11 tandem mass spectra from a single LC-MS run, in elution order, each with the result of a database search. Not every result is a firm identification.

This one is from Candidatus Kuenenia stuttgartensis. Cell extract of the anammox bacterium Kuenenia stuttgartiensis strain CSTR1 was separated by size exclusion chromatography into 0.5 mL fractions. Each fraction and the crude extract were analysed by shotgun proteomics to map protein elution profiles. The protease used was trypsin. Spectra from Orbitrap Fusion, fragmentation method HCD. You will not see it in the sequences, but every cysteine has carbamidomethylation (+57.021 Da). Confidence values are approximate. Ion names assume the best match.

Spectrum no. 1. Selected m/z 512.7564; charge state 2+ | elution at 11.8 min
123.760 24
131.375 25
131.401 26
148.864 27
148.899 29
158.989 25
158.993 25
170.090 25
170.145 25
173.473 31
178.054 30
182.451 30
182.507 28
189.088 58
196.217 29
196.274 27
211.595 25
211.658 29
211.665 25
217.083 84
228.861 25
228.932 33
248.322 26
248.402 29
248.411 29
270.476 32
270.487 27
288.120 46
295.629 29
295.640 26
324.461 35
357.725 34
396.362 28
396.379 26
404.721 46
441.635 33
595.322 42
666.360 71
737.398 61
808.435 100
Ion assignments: 808.435 = y_7+; 217.083 = b_2+; 666.360 = y_5+; 737.398 = y_6+; 189.088 = a_2+; 404.721 = y_7++; 288.120 = b_3+; 595.322 = y_4+
Peptide call: SEAAAEYKR 80%

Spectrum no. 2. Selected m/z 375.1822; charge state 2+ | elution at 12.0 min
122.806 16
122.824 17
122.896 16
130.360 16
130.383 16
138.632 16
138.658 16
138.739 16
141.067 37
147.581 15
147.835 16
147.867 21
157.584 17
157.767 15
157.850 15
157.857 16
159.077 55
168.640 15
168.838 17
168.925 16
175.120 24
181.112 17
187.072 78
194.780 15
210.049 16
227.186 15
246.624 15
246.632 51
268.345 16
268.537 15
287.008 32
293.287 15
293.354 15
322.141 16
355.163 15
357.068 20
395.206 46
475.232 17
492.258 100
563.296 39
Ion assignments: 492.258 = y_4+; 187.072 = b_2+; 159.077 = a_2+; 246.632 = y_4++; 395.206 = y_3+; 563.296 = y_5+; 175.120 = y_1+; 475.232 = y_4-NH3+; 355.163 = b_4+
Peptide call: GEAPGYR 55%

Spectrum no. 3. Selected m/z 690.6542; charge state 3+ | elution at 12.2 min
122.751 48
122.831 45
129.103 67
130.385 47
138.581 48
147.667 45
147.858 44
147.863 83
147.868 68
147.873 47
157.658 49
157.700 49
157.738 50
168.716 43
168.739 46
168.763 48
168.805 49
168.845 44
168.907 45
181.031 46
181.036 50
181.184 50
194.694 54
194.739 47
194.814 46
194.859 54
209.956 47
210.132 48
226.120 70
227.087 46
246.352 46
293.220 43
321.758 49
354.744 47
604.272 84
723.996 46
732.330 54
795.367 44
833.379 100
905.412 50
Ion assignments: 833.379 = y_7+; 604.272 = y_5+; 226.120 = b_2-H2O+; 732.330 = y_6+; 905.412 = y_16-NH3++
Peptide call: DKPPTQQQDAQTQEEGNR 60%

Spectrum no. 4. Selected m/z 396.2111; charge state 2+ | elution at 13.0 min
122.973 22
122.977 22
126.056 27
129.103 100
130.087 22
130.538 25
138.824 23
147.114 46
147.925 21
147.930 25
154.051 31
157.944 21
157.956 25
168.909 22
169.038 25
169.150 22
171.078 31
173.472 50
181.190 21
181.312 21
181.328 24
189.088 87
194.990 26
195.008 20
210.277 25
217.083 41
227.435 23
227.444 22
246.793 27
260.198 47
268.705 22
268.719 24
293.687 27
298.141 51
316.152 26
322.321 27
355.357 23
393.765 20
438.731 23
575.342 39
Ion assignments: none made
Peptide call: not identified

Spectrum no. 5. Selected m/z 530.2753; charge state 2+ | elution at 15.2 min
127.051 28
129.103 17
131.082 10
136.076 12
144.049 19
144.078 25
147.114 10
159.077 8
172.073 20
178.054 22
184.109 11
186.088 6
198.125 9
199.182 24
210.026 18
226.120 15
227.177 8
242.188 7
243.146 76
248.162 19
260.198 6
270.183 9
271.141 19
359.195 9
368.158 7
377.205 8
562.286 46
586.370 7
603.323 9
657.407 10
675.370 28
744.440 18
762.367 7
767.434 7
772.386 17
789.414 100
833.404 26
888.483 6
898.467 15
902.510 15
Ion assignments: none made
Peptide call: unidentified

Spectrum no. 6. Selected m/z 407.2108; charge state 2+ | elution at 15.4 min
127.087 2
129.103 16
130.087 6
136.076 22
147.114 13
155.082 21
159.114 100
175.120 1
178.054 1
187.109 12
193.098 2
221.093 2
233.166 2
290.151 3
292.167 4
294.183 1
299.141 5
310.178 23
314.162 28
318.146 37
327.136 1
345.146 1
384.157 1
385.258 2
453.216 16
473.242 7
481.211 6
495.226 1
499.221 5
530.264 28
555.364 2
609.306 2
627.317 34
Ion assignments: 159.114 = a_2+; 318.146 = internal PGY; 627.317 = y_5+; 314.162 = y_5++; 530.264 = y_4+; 310.178 = y_2+; 136.076 = Y immonium; 155.082 = internal PG; 129.103 = y_1-H2O+; 147.114 = y_1+; 187.109 = b_2+; 473.242 = y_3+; 481.211 = internal PGYY; 130.087 = y_1-NH3+; 299.141 = internal YY-CO; 292.167 = y_2-H2O+; 221.093 = internal GY; 127.087 = internal PG-CO; 193.098 = internal GY-CO; 384.157 = internal GYY; 327.136 = internal YY
Peptide call: SVPGYYK 90%
PTMs: none
Order not fixed by the main ion series: S1-V2

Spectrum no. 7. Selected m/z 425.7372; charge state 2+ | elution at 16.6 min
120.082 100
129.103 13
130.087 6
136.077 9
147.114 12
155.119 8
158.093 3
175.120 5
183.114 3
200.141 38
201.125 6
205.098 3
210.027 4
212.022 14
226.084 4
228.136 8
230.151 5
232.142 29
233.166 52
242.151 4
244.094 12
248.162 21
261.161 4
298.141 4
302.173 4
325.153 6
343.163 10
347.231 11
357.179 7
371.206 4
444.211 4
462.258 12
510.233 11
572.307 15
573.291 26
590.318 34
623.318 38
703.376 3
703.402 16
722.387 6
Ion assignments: 120.082 = F immonium; 233.166 = a_2+; 590.318 = y_5+; 573.291 = y_5-NH3+; 248.162 = y_2+; 703.402 = y_6+; 572.307 = y_5-H2O+; 129.103 = y_1-H2O+; 147.114 = y_1+; 244.094 = internal QD; 462.258 = y_4+; 347.231 = y_3+; 343.163 = internal QDV; 357.179 = internal IQD; 130.087 = y_1-NH3+; 201.125 = internal VT; 230.151 = y_2-H2O+; 444.211 = internal QDVT; 242.151 = internal IQ; 371.206 = b_3-H2O+; 261.161 = b_2+; 183.114 = internal VT-H2O
Peptide call: FIQDVTK 95%
PTMs: none
Order not fixed by the main ion series: none

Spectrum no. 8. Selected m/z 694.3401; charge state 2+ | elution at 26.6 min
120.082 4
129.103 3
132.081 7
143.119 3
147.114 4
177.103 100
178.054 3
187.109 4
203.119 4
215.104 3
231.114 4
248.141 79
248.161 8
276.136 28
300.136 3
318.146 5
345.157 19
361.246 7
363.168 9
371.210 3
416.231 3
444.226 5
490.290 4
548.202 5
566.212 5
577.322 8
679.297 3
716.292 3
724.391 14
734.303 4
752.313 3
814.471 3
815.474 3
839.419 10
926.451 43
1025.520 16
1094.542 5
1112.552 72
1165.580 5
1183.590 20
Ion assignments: none made
Peptide call: no reliable match

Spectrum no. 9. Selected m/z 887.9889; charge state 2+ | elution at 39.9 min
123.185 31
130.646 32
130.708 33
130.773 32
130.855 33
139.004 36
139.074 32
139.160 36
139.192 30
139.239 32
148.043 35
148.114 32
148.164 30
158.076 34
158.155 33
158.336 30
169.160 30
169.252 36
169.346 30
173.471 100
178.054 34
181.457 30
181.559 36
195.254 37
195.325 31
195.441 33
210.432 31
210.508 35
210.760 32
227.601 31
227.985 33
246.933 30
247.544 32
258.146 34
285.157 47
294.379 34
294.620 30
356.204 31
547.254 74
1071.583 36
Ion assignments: 1071.583 = y_10+; 258.146 = b_3+
Peptide call: SVAVTFVNALLEVAADR 25%

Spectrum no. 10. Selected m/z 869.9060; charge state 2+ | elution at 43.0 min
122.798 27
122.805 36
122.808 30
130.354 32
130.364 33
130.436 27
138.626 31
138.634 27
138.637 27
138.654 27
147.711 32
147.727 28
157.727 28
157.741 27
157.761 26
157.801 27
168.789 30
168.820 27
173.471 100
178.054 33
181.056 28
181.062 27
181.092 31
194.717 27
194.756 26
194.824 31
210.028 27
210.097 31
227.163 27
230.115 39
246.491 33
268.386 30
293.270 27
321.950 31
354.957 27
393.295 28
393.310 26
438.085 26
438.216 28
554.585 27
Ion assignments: none made
Peptide call: none found

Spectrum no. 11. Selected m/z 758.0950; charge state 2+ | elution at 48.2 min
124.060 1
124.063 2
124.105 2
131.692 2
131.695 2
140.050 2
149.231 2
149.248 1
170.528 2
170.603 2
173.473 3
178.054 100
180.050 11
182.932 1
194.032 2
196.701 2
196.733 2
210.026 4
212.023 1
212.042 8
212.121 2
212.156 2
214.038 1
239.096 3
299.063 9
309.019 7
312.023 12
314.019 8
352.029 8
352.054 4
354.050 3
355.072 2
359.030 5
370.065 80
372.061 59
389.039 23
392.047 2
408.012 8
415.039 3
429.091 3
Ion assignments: none made
Peptide call: no reliable match